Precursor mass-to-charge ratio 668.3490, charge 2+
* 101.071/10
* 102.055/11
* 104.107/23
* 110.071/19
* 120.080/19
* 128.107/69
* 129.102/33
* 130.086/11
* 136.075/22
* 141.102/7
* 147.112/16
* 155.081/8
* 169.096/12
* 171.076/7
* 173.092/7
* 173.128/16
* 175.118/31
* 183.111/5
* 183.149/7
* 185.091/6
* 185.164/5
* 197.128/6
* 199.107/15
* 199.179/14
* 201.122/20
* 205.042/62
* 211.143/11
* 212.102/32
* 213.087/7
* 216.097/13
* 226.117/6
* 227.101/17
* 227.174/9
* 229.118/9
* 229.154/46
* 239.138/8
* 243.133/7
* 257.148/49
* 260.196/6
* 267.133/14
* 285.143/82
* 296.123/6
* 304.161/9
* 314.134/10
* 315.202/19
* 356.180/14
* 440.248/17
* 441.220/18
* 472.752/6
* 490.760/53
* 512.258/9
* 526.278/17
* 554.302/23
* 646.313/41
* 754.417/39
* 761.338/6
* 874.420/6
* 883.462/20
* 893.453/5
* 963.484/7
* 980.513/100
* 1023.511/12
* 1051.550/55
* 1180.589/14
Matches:
1. (+42.01)-LEAPESILHER | favoured, 80%
Assignments: 175.118 (y_1), 304.161 (y_2), 441.220 (y_3), 554.302 (y_4), 754.417 (y_6), 883.462 (y_7), 980.513 (y_8), 490.760 (y_8^2), 1051.550 (y_9), 526.278 (y_9^2), 1180.589 (y_10), 285.143 (b_2), 356.180 (b_3), 963.484 (y_8-NH3), 267.133 (b_2-H2O), 128.107 (a_1), 257.148 (a_2), 141.102 (internal AP-CO), 169.096 (internal AP), 173.128 (internal SI-CO), 183.111 (internal SI-H2O), 199.107 (internal PE-CO), 199.179 (internal IL-CO), 201.122 (internal SI), 227.101 (internal PE), 227.174 (internal IL), 296.123 (internal PES-H2O), 314.134 (internal PES), 102.055 (immonium E), 110.071 (immonium H)

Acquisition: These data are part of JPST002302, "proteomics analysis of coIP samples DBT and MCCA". Sampled organism(s): Mus musculus. Sample conditions: genotype: wild type; treatment: anti-MCCA antibody pull-down. Protease for the digest: trypsin. MS/MS on Q Exactive, fragmentation by HCD.